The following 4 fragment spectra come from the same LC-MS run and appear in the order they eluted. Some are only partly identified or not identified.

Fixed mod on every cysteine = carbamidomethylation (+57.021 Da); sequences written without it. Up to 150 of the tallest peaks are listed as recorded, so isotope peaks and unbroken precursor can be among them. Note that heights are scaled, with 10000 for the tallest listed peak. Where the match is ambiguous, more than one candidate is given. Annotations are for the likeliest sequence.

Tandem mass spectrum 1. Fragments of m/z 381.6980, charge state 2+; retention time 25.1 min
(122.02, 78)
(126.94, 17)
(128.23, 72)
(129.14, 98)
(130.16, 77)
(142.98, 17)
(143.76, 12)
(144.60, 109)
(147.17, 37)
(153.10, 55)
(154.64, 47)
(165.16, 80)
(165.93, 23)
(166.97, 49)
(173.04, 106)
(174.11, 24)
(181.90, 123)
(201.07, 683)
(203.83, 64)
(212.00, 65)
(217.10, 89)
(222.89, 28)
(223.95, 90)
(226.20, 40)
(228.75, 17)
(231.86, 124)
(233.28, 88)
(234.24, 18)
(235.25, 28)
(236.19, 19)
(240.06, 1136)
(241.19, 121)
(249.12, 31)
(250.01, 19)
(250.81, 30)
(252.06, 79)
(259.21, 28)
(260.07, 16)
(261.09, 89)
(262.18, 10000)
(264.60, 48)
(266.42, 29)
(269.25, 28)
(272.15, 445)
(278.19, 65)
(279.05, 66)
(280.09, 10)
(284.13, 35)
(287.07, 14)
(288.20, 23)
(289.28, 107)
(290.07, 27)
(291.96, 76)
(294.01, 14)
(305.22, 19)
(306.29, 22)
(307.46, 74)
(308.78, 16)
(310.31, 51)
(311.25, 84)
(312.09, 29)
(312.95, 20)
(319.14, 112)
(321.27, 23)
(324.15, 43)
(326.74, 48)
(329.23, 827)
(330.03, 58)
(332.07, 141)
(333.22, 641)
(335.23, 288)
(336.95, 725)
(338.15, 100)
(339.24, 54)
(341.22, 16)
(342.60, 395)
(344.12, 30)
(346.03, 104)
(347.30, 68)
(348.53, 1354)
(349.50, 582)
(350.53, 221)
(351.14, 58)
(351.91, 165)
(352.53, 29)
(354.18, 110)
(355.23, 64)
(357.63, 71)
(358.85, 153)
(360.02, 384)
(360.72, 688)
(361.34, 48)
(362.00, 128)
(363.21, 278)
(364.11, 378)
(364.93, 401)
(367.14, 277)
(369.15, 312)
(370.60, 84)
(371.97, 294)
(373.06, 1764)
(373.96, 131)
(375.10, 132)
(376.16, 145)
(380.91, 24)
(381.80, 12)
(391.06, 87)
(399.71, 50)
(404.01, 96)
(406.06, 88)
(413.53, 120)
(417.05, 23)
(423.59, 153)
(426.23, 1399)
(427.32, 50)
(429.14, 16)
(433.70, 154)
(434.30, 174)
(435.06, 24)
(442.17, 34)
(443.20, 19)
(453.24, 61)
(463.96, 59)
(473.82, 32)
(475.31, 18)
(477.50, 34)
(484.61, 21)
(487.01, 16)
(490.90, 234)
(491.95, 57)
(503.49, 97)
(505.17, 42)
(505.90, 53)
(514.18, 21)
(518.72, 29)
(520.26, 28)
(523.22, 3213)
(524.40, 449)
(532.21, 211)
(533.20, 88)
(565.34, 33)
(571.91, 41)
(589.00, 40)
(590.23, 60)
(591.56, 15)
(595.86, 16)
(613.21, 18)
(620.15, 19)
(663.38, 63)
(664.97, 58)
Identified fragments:
272.15  y2 +PR
329.23  y3 +G
426.23  y4 +P
523.22  y5 +P
262.18  y5²⁺
240.06  b2 +(pyro)-QQ
427.32  y4 iso1
524.40  y5 iso1
Best match: (pyro)-QQPPGPR
Conf.: 60%
Precursor neutral mass: 761.381 Da

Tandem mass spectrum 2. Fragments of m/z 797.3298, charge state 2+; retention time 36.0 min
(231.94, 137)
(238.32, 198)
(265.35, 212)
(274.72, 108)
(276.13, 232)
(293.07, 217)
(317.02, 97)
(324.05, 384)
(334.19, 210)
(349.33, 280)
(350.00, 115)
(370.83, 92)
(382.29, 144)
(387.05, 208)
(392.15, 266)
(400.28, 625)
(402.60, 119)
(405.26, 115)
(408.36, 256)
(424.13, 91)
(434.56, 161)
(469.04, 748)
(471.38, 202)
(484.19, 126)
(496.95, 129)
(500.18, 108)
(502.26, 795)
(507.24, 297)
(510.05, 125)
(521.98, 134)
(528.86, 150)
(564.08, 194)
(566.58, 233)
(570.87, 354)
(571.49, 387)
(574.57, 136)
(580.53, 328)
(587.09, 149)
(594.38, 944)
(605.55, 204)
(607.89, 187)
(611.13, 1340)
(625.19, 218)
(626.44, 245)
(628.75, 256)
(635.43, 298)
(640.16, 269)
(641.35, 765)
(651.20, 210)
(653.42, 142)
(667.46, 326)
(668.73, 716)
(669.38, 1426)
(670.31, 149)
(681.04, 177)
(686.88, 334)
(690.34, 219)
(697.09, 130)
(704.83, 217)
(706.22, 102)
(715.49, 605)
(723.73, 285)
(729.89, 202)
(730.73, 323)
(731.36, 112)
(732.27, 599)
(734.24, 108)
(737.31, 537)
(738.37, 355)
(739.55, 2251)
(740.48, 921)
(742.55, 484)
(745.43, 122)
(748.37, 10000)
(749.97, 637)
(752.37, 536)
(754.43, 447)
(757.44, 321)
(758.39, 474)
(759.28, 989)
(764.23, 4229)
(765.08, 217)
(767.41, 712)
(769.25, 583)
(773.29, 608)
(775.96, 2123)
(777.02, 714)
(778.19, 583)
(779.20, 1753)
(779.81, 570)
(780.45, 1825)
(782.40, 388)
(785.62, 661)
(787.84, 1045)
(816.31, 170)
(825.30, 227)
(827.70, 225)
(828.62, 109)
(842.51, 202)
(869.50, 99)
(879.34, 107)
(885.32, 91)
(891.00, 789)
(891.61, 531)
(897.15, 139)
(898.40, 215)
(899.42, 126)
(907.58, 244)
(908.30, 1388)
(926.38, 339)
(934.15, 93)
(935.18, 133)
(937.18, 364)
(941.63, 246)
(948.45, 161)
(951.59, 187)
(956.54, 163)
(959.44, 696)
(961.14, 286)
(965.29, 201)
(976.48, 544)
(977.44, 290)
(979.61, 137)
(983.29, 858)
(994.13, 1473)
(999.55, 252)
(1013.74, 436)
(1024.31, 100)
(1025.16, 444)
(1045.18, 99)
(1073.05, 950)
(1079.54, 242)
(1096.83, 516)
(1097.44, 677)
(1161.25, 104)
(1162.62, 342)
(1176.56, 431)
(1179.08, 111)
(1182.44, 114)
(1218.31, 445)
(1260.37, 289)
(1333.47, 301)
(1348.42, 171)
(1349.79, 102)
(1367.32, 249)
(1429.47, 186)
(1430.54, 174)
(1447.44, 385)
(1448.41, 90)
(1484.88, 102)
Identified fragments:
276.13  y2 +EK
502.26  y4 +PE
669.38  y5 +S(ph)
782.40  y6 +I
983.29  y8 +SN
1097.44  y9 +N
334.19  b3 +FGE
611.13  b5 +YN
1447.44  b12
651.20  y5-H2O
764.23  y6-H2O
965.29  y8-H2O
999.55  y9-H3PO4
1162.62  y10-H3PO4
594.38  b5-NH3
908.30  b8-NH3
748.37  prec-H3PO4²⁺
670.31  y5 iso1
765.08  y6-H2O iso1
1448.41  b12 iso1
Best match: FGEYNSNIS(ph)PEEK
Conf.: 85%
Mass error: +3.4 ppm | Explained intensity: 34% | Backbone bonds with an ion: 8 of 12 | Protein's organism: Mus musculus | Precursor neutral mass: 1592.645 Da | Residues the ladder does not order: F1-E3, S6-N7, P10-E11

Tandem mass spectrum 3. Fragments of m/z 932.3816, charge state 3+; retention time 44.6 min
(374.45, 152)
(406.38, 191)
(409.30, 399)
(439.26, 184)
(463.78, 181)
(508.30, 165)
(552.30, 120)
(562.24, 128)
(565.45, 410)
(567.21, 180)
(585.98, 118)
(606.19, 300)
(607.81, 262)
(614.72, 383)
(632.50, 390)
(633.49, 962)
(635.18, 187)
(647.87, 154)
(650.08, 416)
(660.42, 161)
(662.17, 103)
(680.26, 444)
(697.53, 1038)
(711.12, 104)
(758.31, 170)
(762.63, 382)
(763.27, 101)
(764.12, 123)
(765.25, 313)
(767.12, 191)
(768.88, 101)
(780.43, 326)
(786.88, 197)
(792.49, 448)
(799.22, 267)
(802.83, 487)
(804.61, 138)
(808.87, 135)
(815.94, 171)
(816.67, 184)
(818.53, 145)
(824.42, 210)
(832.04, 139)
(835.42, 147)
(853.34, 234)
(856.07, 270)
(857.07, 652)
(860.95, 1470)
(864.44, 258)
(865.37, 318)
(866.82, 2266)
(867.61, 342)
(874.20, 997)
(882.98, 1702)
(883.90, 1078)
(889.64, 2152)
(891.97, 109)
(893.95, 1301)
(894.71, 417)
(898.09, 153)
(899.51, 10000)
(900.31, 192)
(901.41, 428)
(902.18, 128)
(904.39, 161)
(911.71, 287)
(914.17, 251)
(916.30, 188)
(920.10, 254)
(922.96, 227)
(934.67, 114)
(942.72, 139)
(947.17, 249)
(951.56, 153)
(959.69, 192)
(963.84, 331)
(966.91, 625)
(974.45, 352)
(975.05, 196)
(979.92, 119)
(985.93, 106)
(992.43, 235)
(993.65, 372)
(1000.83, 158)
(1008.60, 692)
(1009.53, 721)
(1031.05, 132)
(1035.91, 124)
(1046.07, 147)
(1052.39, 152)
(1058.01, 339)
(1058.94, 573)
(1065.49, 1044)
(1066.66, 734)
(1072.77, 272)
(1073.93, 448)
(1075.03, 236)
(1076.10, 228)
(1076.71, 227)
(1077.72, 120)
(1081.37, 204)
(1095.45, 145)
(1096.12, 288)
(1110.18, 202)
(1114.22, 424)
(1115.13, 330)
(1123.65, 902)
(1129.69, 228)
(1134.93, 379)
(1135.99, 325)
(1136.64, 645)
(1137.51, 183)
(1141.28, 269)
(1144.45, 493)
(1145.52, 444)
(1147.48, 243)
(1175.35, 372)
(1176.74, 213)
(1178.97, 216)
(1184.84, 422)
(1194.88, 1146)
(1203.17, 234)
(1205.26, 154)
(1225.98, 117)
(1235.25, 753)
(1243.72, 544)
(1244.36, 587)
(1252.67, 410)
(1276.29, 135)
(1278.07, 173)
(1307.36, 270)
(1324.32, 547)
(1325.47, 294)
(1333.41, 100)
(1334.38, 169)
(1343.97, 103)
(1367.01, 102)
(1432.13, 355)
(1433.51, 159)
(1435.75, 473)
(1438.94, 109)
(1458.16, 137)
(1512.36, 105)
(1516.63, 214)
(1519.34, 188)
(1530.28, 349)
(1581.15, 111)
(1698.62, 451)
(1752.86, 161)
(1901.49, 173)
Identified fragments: no ion series assigned
Best match: no peptide assigned
Precursor neutral mass: 2794.123 Da

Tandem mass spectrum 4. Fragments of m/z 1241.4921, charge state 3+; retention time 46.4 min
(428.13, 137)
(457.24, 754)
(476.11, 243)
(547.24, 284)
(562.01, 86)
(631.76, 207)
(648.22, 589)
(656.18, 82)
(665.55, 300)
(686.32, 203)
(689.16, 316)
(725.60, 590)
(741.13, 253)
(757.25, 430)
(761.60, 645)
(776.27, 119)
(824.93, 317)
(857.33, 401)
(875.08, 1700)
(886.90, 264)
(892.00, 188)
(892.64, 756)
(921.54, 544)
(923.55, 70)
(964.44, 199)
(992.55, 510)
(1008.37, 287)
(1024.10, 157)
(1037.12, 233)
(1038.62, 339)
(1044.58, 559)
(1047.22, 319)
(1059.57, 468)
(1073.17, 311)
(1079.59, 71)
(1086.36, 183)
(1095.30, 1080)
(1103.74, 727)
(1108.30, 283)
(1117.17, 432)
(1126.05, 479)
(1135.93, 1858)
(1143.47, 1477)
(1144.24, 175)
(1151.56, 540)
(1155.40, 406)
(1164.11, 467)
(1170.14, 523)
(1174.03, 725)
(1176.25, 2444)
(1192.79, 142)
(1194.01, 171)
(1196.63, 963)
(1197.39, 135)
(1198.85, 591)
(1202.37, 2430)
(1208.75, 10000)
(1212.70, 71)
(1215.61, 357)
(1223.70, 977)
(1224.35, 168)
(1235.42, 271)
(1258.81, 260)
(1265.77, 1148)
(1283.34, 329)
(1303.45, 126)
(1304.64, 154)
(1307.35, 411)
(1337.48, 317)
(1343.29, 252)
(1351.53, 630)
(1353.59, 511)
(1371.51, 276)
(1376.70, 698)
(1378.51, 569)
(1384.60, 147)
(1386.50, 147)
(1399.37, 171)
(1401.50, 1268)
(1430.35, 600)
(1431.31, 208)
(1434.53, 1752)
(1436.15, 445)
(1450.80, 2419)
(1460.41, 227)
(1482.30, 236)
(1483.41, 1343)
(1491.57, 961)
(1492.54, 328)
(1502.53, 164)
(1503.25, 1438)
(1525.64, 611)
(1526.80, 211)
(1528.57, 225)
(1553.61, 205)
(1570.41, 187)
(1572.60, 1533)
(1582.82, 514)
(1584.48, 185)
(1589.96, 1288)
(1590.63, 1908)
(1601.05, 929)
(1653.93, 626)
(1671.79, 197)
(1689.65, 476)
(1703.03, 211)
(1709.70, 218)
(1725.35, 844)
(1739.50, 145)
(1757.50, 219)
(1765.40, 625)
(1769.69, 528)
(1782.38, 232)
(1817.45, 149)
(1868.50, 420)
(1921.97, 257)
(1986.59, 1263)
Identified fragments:
457.24  y4
921.54  y7 +DWY
1008.37  y8 +S
1095.30  y9 +S
1176.25  y22²⁺
1351.53  y25²⁺ +SS(ph)P
1483.41  y27²⁺ +PS(ph)
1135.93  y31³⁺
686.32  b6
757.25  b7 +A
1108.30  b10 +PS(ph)S
1528.57  b14
1170.14  b22²⁺
1434.53  y27-H3PO4²⁺
1265.77  b25-H3PO4²⁺
1503.25  b29-H3PO4²⁺
1401.50  b27²⁺ or a13
1208.75  prec-H3PO4³⁺
Best match: TTDPDRAPS(ph)SS(ph)PGVDYVSSGDSTGMSSDWYGPQR
Conf.: 25%
Competing matches: TTDPDRAPSS(ph)S(ph)PGVDYVSSGDSTGMSSDWYGPQR (prob. 15%); TTDPDRAPSSS(ph)PGVDYVSSGDS(ph)TGMSSDWYGPQR (prob. 5%)
Precursor neutral mass: 3721.454 Da

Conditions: Sample organism: Mus musculus. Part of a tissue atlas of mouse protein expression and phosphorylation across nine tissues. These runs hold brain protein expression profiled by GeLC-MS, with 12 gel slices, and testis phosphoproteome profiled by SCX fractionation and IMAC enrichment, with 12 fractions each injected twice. Proteolytic enzyme: trypsin. MS2 spectra: CID, acquired on LTQ Orbitrap. Low-resolution MS/MS; allow 0.5 m/z on fragment masses.